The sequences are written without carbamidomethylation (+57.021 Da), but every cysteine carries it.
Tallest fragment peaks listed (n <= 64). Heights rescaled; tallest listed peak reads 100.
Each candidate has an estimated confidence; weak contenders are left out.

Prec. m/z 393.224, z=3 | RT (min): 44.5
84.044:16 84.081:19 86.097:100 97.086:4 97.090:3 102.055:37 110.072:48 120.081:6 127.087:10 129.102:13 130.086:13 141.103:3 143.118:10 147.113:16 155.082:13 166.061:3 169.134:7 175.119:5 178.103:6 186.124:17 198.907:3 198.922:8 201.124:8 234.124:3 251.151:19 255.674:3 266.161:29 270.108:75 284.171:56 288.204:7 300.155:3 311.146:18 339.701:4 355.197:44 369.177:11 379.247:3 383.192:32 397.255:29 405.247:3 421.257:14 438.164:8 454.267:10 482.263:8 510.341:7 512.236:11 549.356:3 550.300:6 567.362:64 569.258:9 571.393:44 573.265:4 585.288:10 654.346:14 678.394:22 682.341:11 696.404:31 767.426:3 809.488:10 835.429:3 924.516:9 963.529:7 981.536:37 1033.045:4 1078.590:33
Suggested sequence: VPGDIEGLIHK 99%
Formula: C53H88N14O16 | Calculated mass: 1176.6503 Da | Matched intensity: 76% | Cleavages seen: 10 of 10 | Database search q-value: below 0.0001 | Precursor neutral mass: 1176.650 Da | Residues whose order the peaks leave open: none
Peak identities: 84.044 [imm. E-H2O]; 84.081 [imm. K-NH3]; 86.097 [imm. L/I]; 102.055 [imm. E]; 110.072 [imm. H]; 127.087 [internal PG-CO]; 129.102 [y1-H2O]; 130.086 [y1-NH3]; 147.113 [y1]; 155.082 [internal PG]; 169.134 [a2]; 251.151 [internal IH]; 255.674 [y4++]; 266.161 [y2-H2O]; 270.108 [internal PGD]; 284.171 [y2]; 300.155 [internal IEG]; 339.701 [y6-H2O++]; 369.177 [b4]; 379.247 [y3-H2O]; 383.192 [internal PGDI]; 397.255 [y3]; 405.247 [y7++]; 421.257 [internal GLIH]; 454.267 [a5]; 482.263 [b5]; 510.341 [y4]; 512.236 [internal PGDIE]; 567.362 [y5]; 569.258 [internal PGDIEG]; 678.394 [y6-H2O]; 696.404 [y6]; 809.488 [y7]; 924.516 [y8]; 963.529 [y9-H2O]; 981.536 [y9]; 1078.590 [y10]

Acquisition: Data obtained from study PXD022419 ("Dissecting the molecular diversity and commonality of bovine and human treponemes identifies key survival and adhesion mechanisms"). Experimental condition: organism: Treponema phagedenis; material: cell pellet. The digestion used trypsin. Spectra were acquired on Q Exactive.